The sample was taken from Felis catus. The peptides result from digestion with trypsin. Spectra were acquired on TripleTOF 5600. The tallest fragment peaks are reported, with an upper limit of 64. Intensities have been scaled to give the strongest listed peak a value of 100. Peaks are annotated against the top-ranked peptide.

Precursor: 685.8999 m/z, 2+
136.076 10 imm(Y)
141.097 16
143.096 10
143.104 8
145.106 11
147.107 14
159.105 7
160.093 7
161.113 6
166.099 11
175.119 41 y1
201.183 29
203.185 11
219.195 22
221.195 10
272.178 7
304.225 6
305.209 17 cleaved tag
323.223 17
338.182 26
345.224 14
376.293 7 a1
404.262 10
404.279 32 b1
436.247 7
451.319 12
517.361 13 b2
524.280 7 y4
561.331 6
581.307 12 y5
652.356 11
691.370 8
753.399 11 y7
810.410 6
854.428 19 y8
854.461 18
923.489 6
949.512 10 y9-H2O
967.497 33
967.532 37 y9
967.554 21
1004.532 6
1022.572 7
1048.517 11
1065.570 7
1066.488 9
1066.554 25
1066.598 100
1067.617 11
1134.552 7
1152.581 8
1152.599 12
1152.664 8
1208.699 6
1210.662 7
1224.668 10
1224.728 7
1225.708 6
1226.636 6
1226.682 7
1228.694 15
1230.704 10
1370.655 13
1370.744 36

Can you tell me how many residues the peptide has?
The peptide has 10 residues.

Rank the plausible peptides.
{"[iTRAQ8plex]-VLTTAGSYVR": "confident"}